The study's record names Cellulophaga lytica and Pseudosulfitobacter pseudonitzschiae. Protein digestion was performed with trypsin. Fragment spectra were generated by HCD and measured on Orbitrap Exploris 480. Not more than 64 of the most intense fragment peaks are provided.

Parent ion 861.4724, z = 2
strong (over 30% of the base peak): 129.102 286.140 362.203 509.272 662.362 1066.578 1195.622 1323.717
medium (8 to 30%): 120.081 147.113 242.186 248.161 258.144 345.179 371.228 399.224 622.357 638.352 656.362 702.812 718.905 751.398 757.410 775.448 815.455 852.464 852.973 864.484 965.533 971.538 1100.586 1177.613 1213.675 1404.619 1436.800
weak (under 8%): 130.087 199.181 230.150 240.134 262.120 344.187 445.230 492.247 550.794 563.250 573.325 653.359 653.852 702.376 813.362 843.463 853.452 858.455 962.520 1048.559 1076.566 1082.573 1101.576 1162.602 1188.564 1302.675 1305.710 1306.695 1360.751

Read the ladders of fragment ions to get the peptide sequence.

The neutral mass is 1720.930 Da for the 2+ precursor at m/z 861.4724.

The y series goes from the C-terminus, and its starting value is water plus a proton (19.018):
y1 147.113: +128.095 = K
y2 248.161: +101.048 = T
y3 362.203: +114.042 = N
y4 509.272: +147.069 = F
y5 622.357: +113.085 = L/I
y6 751.398: +129.041 = E
y7 864.484: +113.086 = L/I
y8 965.533: +101.049 = T
y9 1066.578: +101.045 = T
y10 1195.622: +129.044 = E
y11 1323.717: +128.095 = K
y12 1436.800: +113.083 = L/I
MH+ exceeds the last y ion by 285.14, corresponding to tentatively E + R, or V + W, order unknown

b ladder, read from the N-terminal end, beginning with a proton (1.007):
b? 286.140: +285.133 = tentatively E + R, or V + W, order unknown
b? 399.224: +113.084 = L/I
b? 656.362: +257.138 = tentatively E + K, or R + T, order unknown
b? 757.410: +101.048 = T
b? 858.455: +101.045 = T
b? 971.538: +113.083 = L/I
b? 1100.586: +129.048 = E
b? 1213.675: +113.089 = L/I

Combined: [gap 285.133]LKETTLELFNTK. These steps give only the mass of each gap. I and L are not distinguished.

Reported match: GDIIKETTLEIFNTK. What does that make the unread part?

285.133 Da is GDI, whose residues add up to 285.132.
The whole peptide comes to 1720.925 Da, against 1720.930 measured.

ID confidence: high
Ion assignments:
m/z 147.113: y1
m/z 248.161: y2
m/z 362.203: y3
m/z 509.272: y4
m/z 622.357: y5
m/z 751.398: y6
m/z 864.484: y7
m/z 965.533: y8
m/z 1066.578: y9
m/z 1195.622: y10
m/z 1323.717: y11
m/z 662.362: y11^2
m/z 1436.800: y12
m/z 718.905: y12^2
m/z 775.448: y13^2
m/z 286.140: b3
m/z 399.224: b4
m/z 656.362: b6
m/z 757.410: b7
m/z 858.455: b8
m/z 971.538: b9
m/z 1100.586: b10
m/z 550.794: b10^2
m/z 1213.675: b11
m/z 129.102: y1-H2O
m/z 130.087: y1-NH3
m/z 230.150: y2-H2O
m/z 345.179: y3-NH3
m/z 492.247: y4-NH3
m/z 1048.559: y9-H2O
m/z 1177.613: y10-H2O
m/z 1305.710: y11-H2O
m/z 1306.695: y11-NH3
m/z 653.359: y11-H2O^2
m/z 653.852: y11-NH3^2
m/z 638.352: b6-H2O
m/z 1082.573: b10-H2O
m/z 258.144: a3
m/z 371.228: a4
m/z 852.464: precursor-H2O^2
m/z 242.186: IK internal
m/z 262.120: FN internal
m/z 445.230: ETTL internal
m/z 120.081: immonium F
m/z 852.973: precursor-H2O^2 13C